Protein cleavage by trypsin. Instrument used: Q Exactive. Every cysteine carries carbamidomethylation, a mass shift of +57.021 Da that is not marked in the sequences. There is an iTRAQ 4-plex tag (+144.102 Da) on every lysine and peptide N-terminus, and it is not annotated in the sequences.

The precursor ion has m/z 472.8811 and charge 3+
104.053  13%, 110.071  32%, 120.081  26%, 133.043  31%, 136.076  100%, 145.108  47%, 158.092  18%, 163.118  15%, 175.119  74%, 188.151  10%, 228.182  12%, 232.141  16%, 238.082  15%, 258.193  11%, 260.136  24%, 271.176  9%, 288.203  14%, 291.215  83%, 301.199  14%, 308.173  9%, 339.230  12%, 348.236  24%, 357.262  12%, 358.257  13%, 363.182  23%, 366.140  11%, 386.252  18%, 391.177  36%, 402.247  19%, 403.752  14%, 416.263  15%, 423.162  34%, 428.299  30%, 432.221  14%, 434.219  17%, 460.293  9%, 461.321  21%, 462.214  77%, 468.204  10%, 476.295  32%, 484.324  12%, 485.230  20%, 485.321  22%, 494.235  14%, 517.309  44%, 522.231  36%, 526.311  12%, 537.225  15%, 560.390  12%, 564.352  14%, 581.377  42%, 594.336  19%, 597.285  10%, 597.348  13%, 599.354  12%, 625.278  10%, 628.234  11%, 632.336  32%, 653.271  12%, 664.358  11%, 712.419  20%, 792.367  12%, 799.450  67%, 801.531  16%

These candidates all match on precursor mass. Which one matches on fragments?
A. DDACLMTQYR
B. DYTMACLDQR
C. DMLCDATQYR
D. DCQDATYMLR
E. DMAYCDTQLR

DMAYCDTQLR (E).

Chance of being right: 99%
Fragment ions: y1 = 175.119; y2 = 288.203; y3 = 416.263; y4 = 517.309; y5 = 632.336; y6 = 792.367; b1 = 260.136; b2 = 391.177; b3 = 462.214; b4 = 625.278; y1-NH3 = 158.092; y2-NH3 = 271.176; a1 = 232.141; a2 = 363.182; a3 = 434.219; a4 = 597.285; Imm-M = 104.053; Imm-C(cam) = 133.043; Imm-Y = 136.076; tag ion = 145.108